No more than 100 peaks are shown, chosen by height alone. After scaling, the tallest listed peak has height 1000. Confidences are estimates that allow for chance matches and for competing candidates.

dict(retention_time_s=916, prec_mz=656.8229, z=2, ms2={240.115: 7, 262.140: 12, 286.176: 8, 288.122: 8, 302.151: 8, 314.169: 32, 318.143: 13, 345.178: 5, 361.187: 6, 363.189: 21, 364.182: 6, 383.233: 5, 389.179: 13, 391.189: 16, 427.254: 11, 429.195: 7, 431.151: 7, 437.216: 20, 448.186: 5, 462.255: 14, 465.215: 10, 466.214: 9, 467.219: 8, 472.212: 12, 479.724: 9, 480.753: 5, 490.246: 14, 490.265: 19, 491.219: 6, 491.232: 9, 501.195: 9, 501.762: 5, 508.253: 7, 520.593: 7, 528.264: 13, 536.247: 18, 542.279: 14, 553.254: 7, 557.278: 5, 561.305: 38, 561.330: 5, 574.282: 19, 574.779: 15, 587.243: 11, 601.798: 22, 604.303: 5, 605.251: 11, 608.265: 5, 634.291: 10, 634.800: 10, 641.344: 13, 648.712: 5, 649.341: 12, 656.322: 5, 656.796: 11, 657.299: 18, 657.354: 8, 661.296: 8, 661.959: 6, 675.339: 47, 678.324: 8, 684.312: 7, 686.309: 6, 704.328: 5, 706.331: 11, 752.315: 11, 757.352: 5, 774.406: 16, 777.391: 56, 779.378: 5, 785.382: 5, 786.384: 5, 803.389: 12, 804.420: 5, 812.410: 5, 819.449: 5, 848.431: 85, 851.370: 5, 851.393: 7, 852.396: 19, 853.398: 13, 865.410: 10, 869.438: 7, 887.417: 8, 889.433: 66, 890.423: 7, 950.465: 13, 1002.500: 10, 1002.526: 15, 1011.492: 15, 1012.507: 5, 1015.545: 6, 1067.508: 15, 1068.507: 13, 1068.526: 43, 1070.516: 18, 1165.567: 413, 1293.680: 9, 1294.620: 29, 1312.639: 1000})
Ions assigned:
mz,ion
262.140,y2
302.151,b3
314.169,DVV internal
318.143,PGY internal
345.178,y3-H2O
363.189,y3
389.179,PGYA internal
437.216,a4
462.255,y4
465.215,b4
508.253,a5
536.247,b5
561.330,y5
574.282,y11-H2O^2
574.779,y11-H2O^2 13C
605.251,PGYATD internal
752.315,b7
777.391,y7
848.431,y8
851.393,b8
950.465,b9
1011.492,y9
1068.526,y10
1165.567,y11
1312.639,precursor
Proposed sequence: FPGYATDVVTDK
Match confidence: 99%
Modifications: none
Matched intensity: 69%
Species: Akkermansia muciniphila
Measured neutral mass: 1311.631 Da
Order not fixed by the main ion series: T6-D7, D11-K12

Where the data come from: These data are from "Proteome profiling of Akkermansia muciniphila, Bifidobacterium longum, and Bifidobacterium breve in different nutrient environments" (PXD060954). Organism: Akkermansia muciniphila ATCC BAA-835. Recorded for this sample: strain: ATCC BAA-835; treatment: monoculture; medium: BHI base medium; material: cell pellet; time: 24 h. Protease for the digest: trypsin. Tandem mass spectra were obtained on timsTOF Pro.